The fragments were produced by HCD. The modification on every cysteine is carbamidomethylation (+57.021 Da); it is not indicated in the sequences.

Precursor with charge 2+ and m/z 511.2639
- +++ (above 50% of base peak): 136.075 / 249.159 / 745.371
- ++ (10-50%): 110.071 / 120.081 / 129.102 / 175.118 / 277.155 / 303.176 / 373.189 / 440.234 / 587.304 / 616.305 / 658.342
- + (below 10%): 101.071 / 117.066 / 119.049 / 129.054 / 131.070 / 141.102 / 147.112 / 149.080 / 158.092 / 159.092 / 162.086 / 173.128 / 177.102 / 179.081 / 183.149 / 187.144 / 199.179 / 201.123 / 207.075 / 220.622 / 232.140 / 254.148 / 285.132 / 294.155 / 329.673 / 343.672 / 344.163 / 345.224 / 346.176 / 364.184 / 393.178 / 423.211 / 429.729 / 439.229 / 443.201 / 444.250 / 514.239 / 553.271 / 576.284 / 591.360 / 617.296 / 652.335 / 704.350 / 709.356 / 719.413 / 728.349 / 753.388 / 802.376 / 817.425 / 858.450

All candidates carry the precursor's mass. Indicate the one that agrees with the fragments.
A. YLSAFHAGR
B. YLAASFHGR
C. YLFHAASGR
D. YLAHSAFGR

Pick A, YLSAFHAGR. The matched b and y ions number 15 for A, 7 for B, 7 for C and 7 for D.

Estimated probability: 99%
Fragment assignments: y_1 = 175.118 | y_2 = 232.140 | y_3 = 303.176 | y_4 = 440.234 | y_4++ = 220.622 | y_5 = 587.304 | y_5++ = 294.155 | y_6 = 658.342 | y_6++ = 329.673 | y_7 = 745.371 | y_7++ = 373.189 | y_8 = 858.450 | y_8++ = 429.729 | b_2 = 277.155 | b_3 = 364.184 | y_1-NH3 = 158.092 | y_4-NH3 = 423.211 | y_7-NH3 = 728.349 | b_3-H2O = 346.176 | a_2 = 249.159 | int(LS-CO) = 173.128 | int(LS) = 201.123 | int(FH) = 285.132 | int(SAFH) = 443.201 | imm. H = 110.071 | imm. F = 120.081 | imm. Y = 136.075